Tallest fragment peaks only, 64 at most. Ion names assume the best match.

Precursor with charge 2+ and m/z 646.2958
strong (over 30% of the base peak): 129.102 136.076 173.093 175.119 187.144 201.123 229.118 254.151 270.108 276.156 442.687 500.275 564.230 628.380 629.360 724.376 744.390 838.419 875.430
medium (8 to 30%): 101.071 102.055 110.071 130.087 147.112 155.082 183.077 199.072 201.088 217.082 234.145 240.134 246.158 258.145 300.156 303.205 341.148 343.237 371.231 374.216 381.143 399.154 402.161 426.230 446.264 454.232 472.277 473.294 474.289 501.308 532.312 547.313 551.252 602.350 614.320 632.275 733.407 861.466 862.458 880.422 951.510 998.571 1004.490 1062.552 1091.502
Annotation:
147.112	y1 +K
234.145	y2 +S
501.308	y5 +GPI
629.360	y7 +GA
744.390	y8 +D
875.430	y9 +M
1091.502	y11 +SE
201.088	b2 +EA
129.102	y1-H2O
130.087	y1-NH3
183.077	b2-H2O
270.108	b3-H2O
399.154	b4-H2O
102.055	a1
173.093	a2
Peptide call: EASEMDGAGPISK (0.99)
Modifications: none
Chemical formula: C52H86N14O22S
Calculated mass: 1290.5762 Da
Mass error: +0.7 ppm
Intensity explained: 27%
Cleavages seen: 7 of 12
Measured neutral mass: 1290.577 Da
Likely also present: VEAEQM[+15.9949]IVQAR, charge 2, m/z 645.33; its peaks: y1 175.119, b2 229.118, y2 246.158, b3 300.156, y3 374.216, y6 733.407, y7 861.466

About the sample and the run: Proteolysis was carried out with trypsin. Fragmentation was carried out by HCD, with Orbitrap Exploris 480 as the instrument.